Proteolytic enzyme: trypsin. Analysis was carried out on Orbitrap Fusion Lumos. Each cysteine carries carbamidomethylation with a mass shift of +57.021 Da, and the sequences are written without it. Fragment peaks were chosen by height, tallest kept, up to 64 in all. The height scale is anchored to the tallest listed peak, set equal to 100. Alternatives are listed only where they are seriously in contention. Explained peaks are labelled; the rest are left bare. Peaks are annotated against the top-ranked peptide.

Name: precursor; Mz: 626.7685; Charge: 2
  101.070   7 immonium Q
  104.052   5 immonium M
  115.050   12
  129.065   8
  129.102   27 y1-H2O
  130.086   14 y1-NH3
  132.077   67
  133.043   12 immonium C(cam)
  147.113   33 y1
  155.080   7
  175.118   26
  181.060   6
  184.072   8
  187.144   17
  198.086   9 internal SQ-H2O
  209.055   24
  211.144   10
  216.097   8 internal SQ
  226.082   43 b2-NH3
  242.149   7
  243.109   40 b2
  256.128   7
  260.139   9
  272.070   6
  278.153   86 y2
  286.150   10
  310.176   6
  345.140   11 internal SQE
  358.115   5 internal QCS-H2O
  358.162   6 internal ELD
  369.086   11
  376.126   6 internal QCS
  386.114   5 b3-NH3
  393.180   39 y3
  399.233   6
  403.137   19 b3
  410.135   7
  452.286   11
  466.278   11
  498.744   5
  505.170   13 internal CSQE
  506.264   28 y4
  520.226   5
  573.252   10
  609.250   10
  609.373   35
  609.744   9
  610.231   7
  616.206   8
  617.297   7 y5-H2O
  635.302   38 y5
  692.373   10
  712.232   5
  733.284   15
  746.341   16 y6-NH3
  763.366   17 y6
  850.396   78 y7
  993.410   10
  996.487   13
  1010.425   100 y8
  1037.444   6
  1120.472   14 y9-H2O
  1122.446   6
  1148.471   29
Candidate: NQCSQELDMK 85% or NQCSQEIDMK 10%
Modified residues: only the fixed ones | Theoretical neutral mass: 1251.5224 Da | Precursor mass error: +0.1 ppm | Cleavages seen: 8 of 9 | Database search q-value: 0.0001 | Neutral mass: 1251.522 Da